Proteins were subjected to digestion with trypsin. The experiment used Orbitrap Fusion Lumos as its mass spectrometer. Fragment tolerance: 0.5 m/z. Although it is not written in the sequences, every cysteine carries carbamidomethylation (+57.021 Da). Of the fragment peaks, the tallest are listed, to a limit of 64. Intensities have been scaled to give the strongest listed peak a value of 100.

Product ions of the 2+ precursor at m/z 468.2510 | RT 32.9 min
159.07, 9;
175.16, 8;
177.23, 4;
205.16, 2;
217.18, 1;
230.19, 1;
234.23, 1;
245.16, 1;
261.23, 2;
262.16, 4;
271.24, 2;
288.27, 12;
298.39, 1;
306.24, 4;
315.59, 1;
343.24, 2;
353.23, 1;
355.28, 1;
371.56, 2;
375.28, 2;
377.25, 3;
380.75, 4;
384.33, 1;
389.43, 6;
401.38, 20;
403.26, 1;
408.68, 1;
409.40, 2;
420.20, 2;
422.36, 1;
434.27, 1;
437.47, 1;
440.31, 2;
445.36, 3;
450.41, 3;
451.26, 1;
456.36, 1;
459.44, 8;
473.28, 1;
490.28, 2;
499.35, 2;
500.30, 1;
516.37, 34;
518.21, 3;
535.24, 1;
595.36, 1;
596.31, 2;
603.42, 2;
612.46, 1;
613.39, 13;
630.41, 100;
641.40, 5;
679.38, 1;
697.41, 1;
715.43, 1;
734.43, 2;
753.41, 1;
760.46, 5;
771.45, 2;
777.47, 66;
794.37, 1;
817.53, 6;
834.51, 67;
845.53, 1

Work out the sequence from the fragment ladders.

The 2+ precursor ion, m/z 468.2510, has neutral mass 934.487 Da.

y series, read from the C-terminus, starting from water plus a proton (19.018):
y1 175.16: +156.14 = R
y2 288.27: +113.11 = L/I
y3 401.38: +113.11 = L/I
y4 516.37: +114.99 = D
y5 630.41: +114.04 = N
y6 777.47: +147.06 = F
y7 834.51: +57.04 = G
Between the last y ion and the whole peptide (MH+): 100.98 = T

Reading from the N-terminal end, the b series starts at a proton (1.007):
b2 159.07: +158.06 = a mass that would fit A + S, or G + T
b3 306.24: +147.17 = F

The peptide that matches is TGFNDLLR, with a calculated mass of 934.487 Da. The masses do not tell L from I, so that choice is not read from the ladders.

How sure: very strong
Matched peaks: b2 159.07, y1 175.16, y2-17 271.24, y2 288.27, b3 306.24, y6^2 389.43, y3 401.38, p-18^2 459.44, y4 516.37, b5-17 518.21, y5-17 613.39, y5 630.41, y6-17 760.46, y6 777.47, y7-17 817.53, y7 834.51